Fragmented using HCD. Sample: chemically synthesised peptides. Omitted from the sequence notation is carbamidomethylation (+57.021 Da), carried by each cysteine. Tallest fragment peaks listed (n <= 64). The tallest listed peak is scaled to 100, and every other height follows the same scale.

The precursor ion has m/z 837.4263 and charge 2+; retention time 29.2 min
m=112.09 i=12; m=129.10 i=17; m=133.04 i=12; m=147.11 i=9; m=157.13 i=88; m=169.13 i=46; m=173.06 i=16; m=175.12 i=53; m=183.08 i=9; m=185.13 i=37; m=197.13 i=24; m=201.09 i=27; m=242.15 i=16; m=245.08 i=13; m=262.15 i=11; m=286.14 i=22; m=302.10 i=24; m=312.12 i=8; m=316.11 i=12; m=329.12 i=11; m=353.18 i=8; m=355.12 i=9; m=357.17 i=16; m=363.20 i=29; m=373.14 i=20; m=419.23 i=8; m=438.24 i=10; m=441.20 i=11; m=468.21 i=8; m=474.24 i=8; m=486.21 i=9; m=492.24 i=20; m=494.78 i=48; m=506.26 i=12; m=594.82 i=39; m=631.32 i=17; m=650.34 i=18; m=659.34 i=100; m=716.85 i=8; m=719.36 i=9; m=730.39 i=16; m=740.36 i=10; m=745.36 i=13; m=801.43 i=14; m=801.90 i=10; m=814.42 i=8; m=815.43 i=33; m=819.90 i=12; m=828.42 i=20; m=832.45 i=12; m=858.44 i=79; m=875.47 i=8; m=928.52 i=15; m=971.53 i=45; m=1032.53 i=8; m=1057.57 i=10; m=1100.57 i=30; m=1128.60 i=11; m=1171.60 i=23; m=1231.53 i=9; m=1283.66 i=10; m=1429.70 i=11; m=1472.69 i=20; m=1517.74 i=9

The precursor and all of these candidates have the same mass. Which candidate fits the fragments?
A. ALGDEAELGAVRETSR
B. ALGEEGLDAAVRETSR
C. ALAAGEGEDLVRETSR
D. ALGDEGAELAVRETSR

A fits best.

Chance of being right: 99%
Peak identities:
| m/z | ion |
|---|---|
| 175.12 | y1 |
| 262.15 | y2 |
| 363.20 | y3 |
| 492.24 | y4 |
| 875.47 | y8 |
| 438.24 | y8 2+ |
| 494.78 | y9 2+ |
| 594.82 | y11 2+ |
| 659.34 | y12 2+ |
| 716.85 | y13 2+ |
| 745.36 | y14 2+ |
| 801.90 | y15 2+ |
| 185.13 | b2 |
| 242.15 | b3 |
| 357.17 | b4 |
| 474.24 | y4-H2O |
| 631.32 | y5-NH3 |
| 730.39 | y6-NH3 |
| 858.44 | y8-NH3 |
| 971.53 | y9-NH3 |
| 1100.57 | y10-NH3 |
| 1171.60 | y11-NH3 |
| 650.34 | y12-H2O 2+ |
| 1472.69 | y14-NH3 |
| 468.21 | b5-H2O |
| 157.13 | a2 |
| 828.42 | prec-H2O 2+ |
| 173.06 | int. GD |
| 183.08 | int. EA-H2O |
| 201.09 | int. EA |
| 245.08 | int. DE |
| 286.14 | int. LGD |
| 302.10 | int. GDE |
| 316.11 | int. DEA |
| 373.14 | int. GDEA |
| 112.09 | immonium R-NH3 |